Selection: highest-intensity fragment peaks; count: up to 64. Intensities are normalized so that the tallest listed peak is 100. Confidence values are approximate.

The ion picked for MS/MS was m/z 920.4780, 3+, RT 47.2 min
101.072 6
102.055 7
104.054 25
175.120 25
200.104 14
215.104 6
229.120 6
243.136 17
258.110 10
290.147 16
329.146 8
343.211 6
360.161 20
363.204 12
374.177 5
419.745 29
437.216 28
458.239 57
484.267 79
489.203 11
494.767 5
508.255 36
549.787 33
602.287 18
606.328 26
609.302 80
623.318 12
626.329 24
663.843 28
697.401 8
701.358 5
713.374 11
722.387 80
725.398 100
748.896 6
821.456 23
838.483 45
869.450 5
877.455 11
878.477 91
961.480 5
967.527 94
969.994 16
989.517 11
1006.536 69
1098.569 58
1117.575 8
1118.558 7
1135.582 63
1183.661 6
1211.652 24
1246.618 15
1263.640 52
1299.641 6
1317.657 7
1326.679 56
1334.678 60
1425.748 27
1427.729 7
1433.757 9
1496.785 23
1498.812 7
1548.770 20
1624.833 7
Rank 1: RSVDPAVLEMIDVAQEQGVITAFDR (very strong)
Elemental formula: C119H195N33O40S | Precursor error: +5.9 ppm | From protein: Carbon monoxide dehydrogenase (SAMN02745219_00981, A0A1M6DNC7)
What each peak is:
mz,ion
101.072,immonium Q
102.055,immonium E
104.054,immonium M
175.120,y(1)
200.104,internal AQ
215.104,internal VD
229.120,internal ID
243.136,internal LE
258.110,internal QE
290.147,y(2)
329.146,internal AQE
343.211,b(3)
360.161,internal MID
363.204,b(7)++
374.177,internal LEM
419.745,b(8)++
437.216,y(3)
458.239,b(4)
484.267,b(9)++
489.203,internal EMID
494.767,y(9)-H2O++
508.255,y(4)
549.787,b(10)++
606.328,b(11)++
609.302,y(5)
623.318,y(11)-H2O++
626.329,b(6)
663.843,b(12)++
697.401,a(7)
713.374,b(13)++
722.387,y(6)
725.398,b(7)
748.896,b(14)++
821.456,y(7)
838.483,b(8)
877.455,b(16)++
878.477,y(8)
961.480,y(17)++
967.527,b(9)
969.994,b(18)++
989.517,y(9)-NH3
1006.536,y(9)
1098.569,b(10)
1117.575,y(10)-H2O
1118.558,y(10)-NH3
1135.582,y(10)
1183.661,a(11)
1211.652,b(11)
1246.618,y(11)-NH3
1263.640,y(11)
1317.657,y(12)-NH3
1326.679,b(12)
1334.678,y(12)
1425.748,b(13)
1433.757,y(13)
1496.785,b(14)
1548.770,y(14)
1624.833,b(15)

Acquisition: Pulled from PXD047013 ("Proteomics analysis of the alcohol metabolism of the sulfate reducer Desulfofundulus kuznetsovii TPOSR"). Organism: Desulfofundulus sp. TPOSR. Conditions of this sample: strain: TPOSR (DSM 110707); genome: GCF_011393055.1; material: cells; treatment: methanol (20 mM) as electron donor; time: mid-exponential phase. Digestion: trypsin. Acquisition: HCD on Orbitrap Exploris 480.